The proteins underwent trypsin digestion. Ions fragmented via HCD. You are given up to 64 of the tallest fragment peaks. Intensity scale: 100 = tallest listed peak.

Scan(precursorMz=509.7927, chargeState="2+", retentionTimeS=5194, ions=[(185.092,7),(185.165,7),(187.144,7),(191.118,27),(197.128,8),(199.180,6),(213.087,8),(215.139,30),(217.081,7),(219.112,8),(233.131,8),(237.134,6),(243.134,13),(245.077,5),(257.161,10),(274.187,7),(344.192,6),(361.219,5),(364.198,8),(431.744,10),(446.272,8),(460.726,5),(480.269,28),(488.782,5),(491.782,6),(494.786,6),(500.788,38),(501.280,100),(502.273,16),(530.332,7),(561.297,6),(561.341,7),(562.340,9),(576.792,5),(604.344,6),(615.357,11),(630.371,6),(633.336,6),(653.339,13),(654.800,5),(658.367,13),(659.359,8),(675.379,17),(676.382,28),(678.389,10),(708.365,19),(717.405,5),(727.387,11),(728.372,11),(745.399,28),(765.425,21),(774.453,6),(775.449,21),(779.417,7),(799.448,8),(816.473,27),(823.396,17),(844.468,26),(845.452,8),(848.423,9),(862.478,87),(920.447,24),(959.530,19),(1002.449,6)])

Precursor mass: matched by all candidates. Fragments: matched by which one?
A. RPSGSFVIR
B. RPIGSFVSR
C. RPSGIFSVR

(C)
Counting the matched b and y ions gives 5 for A, 6 for B and 9 for C.

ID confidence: high
Peak labels: 274.187 y2 | 361.219 y3 | 678.389 y6 | 765.425 y7 | 862.478 y8 | 431.744 y8^2+ | 658.367 b6 | 745.399 b7 | 844.468 b8 | 257.161 y2-17 | 344.192 y3-17 | 604.344 y5-17 | 845.452 y8-17 | 237.134 b2-17 | 727.387 b7-18 | 728.372 b7-17 | 364.198 b7-18^2+ | 630.371 a6 | 717.405 a7 | 816.473 a8 | 500.788 precursor-18^2+ | 501.280 precursor-17^2+ | 185.092 internal-PS